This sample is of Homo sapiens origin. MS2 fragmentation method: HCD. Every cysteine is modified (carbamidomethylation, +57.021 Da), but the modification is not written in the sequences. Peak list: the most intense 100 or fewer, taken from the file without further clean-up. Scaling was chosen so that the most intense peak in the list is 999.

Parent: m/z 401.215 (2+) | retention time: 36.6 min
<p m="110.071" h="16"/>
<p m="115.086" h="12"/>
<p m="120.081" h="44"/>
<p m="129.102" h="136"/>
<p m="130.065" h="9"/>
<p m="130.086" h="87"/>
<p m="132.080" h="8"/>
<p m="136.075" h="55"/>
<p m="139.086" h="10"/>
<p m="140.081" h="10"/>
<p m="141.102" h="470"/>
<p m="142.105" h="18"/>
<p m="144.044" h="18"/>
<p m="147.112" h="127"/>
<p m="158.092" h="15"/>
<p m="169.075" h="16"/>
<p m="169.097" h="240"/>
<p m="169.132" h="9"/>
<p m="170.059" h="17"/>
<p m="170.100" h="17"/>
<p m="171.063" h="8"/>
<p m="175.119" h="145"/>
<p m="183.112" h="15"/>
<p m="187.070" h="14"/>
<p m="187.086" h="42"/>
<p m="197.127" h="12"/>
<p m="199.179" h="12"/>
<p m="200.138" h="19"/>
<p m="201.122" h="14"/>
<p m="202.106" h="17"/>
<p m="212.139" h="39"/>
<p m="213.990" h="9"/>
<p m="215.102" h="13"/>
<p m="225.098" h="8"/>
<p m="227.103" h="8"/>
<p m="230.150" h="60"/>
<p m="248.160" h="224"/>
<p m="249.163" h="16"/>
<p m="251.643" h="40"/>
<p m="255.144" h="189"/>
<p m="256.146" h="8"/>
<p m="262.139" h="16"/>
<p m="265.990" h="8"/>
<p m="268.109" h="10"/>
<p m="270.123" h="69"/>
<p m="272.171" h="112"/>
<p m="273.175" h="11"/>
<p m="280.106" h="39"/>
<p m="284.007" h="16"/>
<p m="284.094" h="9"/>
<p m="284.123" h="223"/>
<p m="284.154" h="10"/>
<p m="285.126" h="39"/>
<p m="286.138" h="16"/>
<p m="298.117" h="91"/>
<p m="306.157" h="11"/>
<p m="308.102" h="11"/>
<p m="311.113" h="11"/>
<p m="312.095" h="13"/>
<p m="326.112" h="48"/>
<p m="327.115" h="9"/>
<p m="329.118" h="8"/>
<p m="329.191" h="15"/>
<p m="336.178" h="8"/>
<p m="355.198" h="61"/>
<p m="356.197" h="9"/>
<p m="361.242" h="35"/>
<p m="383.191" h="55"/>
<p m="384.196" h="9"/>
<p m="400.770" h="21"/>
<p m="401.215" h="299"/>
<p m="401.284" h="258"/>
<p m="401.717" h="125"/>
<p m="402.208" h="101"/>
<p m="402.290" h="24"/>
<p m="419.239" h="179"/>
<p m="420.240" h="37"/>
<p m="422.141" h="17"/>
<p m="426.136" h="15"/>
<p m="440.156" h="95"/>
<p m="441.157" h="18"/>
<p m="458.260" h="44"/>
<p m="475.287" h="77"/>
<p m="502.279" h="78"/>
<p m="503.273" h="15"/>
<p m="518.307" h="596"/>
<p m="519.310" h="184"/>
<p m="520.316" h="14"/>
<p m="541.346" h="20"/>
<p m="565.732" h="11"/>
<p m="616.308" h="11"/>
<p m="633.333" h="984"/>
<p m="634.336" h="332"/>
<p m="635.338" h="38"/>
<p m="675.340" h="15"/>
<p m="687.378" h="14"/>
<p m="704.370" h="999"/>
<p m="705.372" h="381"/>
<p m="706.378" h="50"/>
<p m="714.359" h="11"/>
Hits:
  PADVFPR	0.99
Neutral mass: 800.415 Da
Stretches of unproven order: none
Explained peaks:
120.081,imm. F
141.102,a2
142.105,a2 isotope
158.092,y1-NH3
169.097,b2
170.100,b2 isotope
175.119,y1
187.070,internal-AD
215.102,internal-DV
255.144,y2-NH3
256.146,y2-NH3 isotope
272.171,y2
273.175,y2 isotope
284.123,b3
285.126,b3 isotope
286.138,internal-ADV
355.198,a4
383.191,b4
384.196,b4 isotope
401.215,p 2+
401.717,p 2+ isotope
419.239,y3
420.240,y3 isotope
518.307,y4
519.310,y4 isotope
520.316,y4 2nd isotope
616.308,y5-NH3
633.333,y5
634.336,y5 isotope
635.338,y5 2nd isotope
704.370,y6
705.372,y6 isotope
706.378,y6 2nd isotope